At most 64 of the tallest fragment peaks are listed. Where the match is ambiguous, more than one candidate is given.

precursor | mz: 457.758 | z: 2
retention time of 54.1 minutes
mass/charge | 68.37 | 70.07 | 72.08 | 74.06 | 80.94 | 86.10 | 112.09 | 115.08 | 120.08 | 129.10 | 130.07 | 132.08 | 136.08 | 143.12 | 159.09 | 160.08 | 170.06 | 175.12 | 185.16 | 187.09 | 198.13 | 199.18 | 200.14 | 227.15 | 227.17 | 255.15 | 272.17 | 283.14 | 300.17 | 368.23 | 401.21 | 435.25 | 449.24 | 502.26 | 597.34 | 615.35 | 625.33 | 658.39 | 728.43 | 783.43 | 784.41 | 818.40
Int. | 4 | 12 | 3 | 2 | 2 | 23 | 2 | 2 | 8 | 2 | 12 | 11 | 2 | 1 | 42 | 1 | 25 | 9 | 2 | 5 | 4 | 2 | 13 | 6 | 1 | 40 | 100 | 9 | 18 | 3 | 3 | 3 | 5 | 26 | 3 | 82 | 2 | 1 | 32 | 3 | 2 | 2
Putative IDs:
1. WLLTEPR [0.99]
Mods: none | Molecular formula: C43H67N11O11 | Calculated monoisotopic mass: 913.5022 Da | Share of listed intensity explained: 76% | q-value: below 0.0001 | Order not shown by the fragments: none
Annotated peaks:
175.12: y1
272.17: y2
401.21: y3
502.26: y4
615.35: y5
728.43: y6
300.17: b2
255.15: y2-NH3
597.34: y5-H2O
625.33: b5-H2O
449.24: prec-NH3^2
199.18: internal LL-CO
227.17: internal LL
70.07: imm(P)
74.06: imm(T)
86.10: imm(L/I)
112.09: imm(R-NH3)
159.09: imm(W)

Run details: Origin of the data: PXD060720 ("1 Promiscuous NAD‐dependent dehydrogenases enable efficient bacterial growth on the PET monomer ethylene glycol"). The sample was sourced from Paracoccus denitrificans SD1. Sample details: material: cells. The proteins were cleaved with trypsin. MS instrument: Orbitrap Exploris 480 | fragmentation: HCD.